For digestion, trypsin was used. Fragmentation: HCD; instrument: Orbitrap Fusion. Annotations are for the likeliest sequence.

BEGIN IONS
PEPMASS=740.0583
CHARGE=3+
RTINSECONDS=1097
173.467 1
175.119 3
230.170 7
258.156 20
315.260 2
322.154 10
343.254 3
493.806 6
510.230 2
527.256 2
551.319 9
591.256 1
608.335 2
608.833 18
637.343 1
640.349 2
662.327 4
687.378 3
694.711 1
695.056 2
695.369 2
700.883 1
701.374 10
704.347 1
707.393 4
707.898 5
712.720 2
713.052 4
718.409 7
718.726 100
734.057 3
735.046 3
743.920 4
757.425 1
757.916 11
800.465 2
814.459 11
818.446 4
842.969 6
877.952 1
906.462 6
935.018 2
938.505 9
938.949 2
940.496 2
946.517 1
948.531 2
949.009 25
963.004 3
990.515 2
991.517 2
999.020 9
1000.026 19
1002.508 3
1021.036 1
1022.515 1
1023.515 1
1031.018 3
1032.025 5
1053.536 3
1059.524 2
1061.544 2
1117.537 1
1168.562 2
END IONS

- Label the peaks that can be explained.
  175.119 (y(1) +R) | 322.154 (y(2) +M(ox)) | 591.256 (y(5) +GPD) | 704.347 (y(6) +L) | 1002.508 (y(9) +GQL) | 1117.537 (y(10) +D) | 343.254 (b(1) +(tmt)-L) | 493.806 (b(6)²⁺) | 551.319 (b(7)²⁺ +D) | 608.833 (b(8)²⁺ +D) | 637.343 (b(9)²⁺ +G) | 701.374 (b(10)²⁺ +Q) | 757.916 (b(11)²⁺ +L) | 814.459 (b(12)²⁺ +L) | 842.969 (b(13)²⁺ +G) | 949.009 (b(15)²⁺ +PD) | 258.156 (y(2)-CH4SO) | 527.256 (y(5)-CH4SO) | 938.505 (y(9)-CH4SO) | 1053.536 (y(10)-CH4SO) | 1168.562 (y(11)-CH4SO) | 940.496 (b(15)-NH3²⁺) | 315.260 (a(1)) | 718.726 (prec-CH4SO³⁺) | 734.057 (prec-H2O³⁺) | 230.170 (cleaved tag)

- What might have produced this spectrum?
  (tmt)-LGGGK(tmt)DDDGQLLGPDM(ox)R
Assignment confidence: 0.99
Other candidates: none close